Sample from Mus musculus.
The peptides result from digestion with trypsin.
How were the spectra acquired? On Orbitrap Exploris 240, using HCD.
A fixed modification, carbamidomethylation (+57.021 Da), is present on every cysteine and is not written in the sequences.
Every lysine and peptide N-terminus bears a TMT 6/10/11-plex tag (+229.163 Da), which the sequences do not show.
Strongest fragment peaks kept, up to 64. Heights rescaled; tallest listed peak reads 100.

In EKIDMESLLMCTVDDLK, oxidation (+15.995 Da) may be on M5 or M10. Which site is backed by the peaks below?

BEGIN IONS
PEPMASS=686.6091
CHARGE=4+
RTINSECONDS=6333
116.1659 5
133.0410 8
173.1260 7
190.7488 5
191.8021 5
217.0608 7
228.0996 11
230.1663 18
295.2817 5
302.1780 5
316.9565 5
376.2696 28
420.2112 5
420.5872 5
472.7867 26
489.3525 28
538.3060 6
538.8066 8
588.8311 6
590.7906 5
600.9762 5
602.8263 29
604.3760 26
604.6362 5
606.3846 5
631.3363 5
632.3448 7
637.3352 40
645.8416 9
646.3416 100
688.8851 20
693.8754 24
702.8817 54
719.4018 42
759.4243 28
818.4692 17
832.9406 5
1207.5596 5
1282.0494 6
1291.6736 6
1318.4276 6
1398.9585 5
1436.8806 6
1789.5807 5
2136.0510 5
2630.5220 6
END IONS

Supporting ion data: b6++ at 602.8263, b7++ at 646.3416 and b8++ at 702.8817. Fit: M10, not M5. So it is M10: EKIDMESLLM[+15.9949]CTVDDLK.

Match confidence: 0.99
Explained peaks: 133.0410 immonium C(cam) | 230.1663 intact tag | 376.2696 y1 | 472.7867 b4++ | 489.3525 y2 | 538.3060 b5++ | 602.8263 b6++ | 604.3760 y3 | 637.3352 b7-H2O++ | 646.3416 b7++ | 693.8754 b8-H2O++ | 702.8817 b8++ | 719.4018 y4 | 759.4243 b9++ | 818.4692 y5 | 832.9406 b10++ | 1291.6736 b7